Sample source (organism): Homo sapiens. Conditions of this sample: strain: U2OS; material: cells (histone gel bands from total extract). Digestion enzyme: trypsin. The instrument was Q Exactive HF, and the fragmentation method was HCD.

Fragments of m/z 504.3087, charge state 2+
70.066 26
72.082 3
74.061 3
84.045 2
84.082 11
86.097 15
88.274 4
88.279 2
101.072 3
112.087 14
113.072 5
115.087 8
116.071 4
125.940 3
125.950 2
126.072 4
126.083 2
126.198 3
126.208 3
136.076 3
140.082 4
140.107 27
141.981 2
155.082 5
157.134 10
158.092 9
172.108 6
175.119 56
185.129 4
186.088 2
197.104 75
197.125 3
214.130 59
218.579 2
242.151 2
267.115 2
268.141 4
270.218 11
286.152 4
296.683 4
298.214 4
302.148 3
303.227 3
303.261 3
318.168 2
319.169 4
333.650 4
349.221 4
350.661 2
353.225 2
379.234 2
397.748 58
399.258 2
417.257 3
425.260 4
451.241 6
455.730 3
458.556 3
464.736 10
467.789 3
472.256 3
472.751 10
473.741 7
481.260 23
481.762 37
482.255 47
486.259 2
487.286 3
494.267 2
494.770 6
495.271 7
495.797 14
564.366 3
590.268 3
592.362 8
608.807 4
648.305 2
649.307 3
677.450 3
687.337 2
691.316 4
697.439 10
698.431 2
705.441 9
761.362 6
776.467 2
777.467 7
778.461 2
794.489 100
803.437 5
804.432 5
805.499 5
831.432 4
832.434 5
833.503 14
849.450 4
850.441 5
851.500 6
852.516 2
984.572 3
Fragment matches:
175.12 y1
697.44 y5
349.22 y5^2+
794.49 y6
397.75 y6^2+
214.13 b2
592.36 b5
296.68 b5^2+
705.44 b6
353.23 b6^2+
833.50 b7
417.26 b7^2+
158.09 y1-NH3
286.15 y2-NH3
777.47 y6-NH3
197.10 b2-NH3
564.37 a5
677.45 a6
495.80 precursor-NH3^2+
242.15 internal LQ
270.22 internal K[Propionyl]L-CO
298.21 internal K[Propionyl]L
379.23 internal PPK[Propionyl]
70.07 Imm-P
84.05 Imm-Q-NH3
86.10 Imm-L/I
101.07 Imm-Q
112.09 Imm-R-NH3
Plausible peptides:
  GRPPK[Propionyl]LQR: probable, 85%
  anything else: unlikely, 15%
Elemental formula: C44H78N16O11 | Monoisotopic mass: 1006.6036 Da | Precursor error: -0.7 ppm | Explained intensity: 56% | Source protein: N-acylneuraminate cytidylyltransferase (CMAS, Q8NFW8) | Protein positions: 22-29